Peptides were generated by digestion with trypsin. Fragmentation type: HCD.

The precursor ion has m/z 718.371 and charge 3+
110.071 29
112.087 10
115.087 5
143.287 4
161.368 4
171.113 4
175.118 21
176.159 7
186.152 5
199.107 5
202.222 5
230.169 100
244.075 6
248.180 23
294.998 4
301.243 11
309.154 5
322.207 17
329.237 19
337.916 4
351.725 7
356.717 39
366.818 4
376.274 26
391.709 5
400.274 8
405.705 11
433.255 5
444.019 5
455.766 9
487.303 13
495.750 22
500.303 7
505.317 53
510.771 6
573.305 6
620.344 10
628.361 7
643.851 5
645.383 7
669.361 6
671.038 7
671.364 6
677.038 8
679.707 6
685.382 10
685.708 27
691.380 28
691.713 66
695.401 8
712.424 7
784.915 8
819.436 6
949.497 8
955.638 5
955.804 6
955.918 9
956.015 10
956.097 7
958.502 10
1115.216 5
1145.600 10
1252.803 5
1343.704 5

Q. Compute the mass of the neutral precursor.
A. Neutral mass: 2152.091 Da; formula: (m/z − 1.00728) × 3.

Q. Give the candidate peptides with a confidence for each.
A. (+229.16)-VASRS(+79.97)PTPTQQADEK(+229.16) (very high, 98%)

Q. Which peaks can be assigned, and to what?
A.
- y1, 376.274
- y2, 505.317
- y3, 620.344
- y4, 691.380
- y5, 819.436
- y8, 1145.600
- y8(2+), 573.305
- y10, 1343.704
- b1, 329.237
- b2, 400.274
- b3, 487.303
- b4(2+), 322.207
- b5(2+), 405.705
- y12-H3PO4(2+), 784.915
- b5-H3PO4, 712.424
- b5-H3PO4(2+), 356.717
- b7-H3PO4(2+), 455.766
- b7-H2O(2+), 495.750
- a1, 301.243
- precursor-H3PO4(3+), 685.708
- internal-PT-CO, 171.113
- internal-PT, 199.107
- Imm-R-NH3, 112.087
- tag ion, 230.169

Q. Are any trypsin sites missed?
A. 1 found, after R4.

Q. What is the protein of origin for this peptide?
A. PAS domain-containing protein (CHLRE_10g429750v5, A0A2K3D9S2), residues 1484 to 1498.